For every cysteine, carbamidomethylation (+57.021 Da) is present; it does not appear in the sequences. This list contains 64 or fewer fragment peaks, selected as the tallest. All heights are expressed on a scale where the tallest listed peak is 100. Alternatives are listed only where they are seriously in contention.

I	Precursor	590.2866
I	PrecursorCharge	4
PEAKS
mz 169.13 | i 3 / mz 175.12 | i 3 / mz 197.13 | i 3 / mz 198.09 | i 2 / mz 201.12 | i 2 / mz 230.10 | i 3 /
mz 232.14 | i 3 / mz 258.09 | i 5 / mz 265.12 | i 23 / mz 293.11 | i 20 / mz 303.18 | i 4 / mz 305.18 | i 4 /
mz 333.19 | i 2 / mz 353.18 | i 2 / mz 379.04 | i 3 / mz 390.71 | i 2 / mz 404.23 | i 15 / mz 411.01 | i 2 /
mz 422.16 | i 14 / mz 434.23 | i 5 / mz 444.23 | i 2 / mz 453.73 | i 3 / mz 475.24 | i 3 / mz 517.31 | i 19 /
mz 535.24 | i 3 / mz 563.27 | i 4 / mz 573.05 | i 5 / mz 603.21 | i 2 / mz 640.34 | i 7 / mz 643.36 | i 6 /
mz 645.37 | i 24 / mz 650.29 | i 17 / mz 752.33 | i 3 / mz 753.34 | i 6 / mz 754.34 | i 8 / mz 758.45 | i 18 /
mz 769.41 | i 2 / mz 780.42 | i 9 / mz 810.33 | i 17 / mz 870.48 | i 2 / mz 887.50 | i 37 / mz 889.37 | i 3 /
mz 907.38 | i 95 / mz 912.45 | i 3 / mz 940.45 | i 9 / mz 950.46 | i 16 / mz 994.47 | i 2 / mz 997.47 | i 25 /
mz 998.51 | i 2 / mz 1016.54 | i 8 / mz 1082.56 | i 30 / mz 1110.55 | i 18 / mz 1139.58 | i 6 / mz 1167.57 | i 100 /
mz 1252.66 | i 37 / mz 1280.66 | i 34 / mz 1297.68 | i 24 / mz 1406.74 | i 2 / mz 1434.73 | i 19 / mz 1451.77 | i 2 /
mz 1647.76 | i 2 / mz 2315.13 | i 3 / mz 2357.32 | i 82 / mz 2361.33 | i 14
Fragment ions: nothing assigned
Best candidate: none found
Observed mass: 2357.117 Da

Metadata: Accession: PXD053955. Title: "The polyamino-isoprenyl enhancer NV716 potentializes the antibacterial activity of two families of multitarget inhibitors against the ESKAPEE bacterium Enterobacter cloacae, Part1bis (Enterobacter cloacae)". Material from Enterobacter cloacae was analysed. Sample conditions: strain: ATCC 23355; material: cell lysate; extract: streptavidin enrichment of click-labelled proteins. Proteins were digested with trypsin. The instrument used was Q Exactive Plus. Charge deconvolution was applied to those fragments whose charge was readable.